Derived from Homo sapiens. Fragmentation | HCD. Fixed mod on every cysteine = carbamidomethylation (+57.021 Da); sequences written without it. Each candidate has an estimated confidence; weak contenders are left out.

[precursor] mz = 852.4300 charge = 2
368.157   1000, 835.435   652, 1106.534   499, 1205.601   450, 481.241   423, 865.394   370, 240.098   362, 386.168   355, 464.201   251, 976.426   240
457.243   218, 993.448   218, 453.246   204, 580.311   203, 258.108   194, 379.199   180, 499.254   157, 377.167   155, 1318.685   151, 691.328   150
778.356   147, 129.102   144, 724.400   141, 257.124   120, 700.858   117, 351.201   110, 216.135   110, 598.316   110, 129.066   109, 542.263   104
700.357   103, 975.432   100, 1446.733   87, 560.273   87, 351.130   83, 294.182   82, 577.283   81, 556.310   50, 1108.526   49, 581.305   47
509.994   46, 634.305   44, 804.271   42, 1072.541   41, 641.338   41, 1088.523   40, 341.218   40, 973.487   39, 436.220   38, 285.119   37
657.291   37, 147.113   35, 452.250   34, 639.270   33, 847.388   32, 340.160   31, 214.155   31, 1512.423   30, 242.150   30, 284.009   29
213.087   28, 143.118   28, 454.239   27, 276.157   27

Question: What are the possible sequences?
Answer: EQQIVIQSSGGLSKDD
Confidence: 99%

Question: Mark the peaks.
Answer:
214.155	internal-QI-CO
216.135	internal-SK
240.098	b2-H2O
242.150	internal-QI
257.124	internal-QQ
258.108	b2
341.218	internal-QIV
368.157	b3-H2O
377.167	y3
386.168	b3
464.201	y4
481.241	b4-H2O
499.254	b4
577.283	y5
580.311	b5-H2O
598.316	b5
634.305	y6
691.328	y7
778.356	y8
847.388	y9-H2O
865.394	y9
975.432	y10-H2O
976.426	y10-NH3
993.448	y10
1088.523	y11-H2O
1106.534	y11
1205.601	y12
1318.685	y13
1446.733	y14

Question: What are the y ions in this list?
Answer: y3, y4, y5, y6, y7, y8, y9, y10, y11, y12, y13 and y14.